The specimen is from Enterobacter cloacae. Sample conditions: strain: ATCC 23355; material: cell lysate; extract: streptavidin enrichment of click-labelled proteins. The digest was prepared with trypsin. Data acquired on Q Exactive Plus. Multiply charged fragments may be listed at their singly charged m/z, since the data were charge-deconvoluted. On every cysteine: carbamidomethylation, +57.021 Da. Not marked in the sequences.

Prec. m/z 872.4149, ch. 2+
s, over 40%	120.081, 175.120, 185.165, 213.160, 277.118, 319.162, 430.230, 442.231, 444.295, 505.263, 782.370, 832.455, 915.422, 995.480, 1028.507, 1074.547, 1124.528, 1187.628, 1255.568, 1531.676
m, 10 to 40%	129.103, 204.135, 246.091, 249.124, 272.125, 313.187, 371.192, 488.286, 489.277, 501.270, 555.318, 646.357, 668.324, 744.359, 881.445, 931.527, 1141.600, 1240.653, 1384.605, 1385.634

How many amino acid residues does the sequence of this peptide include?
Number of residues: 15.

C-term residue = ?
K, lysine.

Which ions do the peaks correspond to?
185.165 a2, 213.160 b2, 782.370 y7, 1255.568 y11, 277.118 internal FE, 995.480 y9, 1531.676 y13, 505.263 y5, 1124.528 y10, 120.081 immonium F, 319.162 y3, 272.125 internal VDG, 668.324 y6, 881.445 y8, 204.135 y2, 249.124 internal FE-CO, 1384.605 y12, 129.103 y1-H2O, 489.277 b4

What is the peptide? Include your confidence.
IVFEMENVNYSVDGK
Probability correct: 99%

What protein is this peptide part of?
ATP-binding protein Uup (uup, A0A7H8UID7), residues 318 to 332 (not unique: other genes encoding it, 1).

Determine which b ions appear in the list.
b2 and b4.

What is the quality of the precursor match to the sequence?
Using the theoretical m/z of 872.4165, one obtains an error of -1.9 ppm.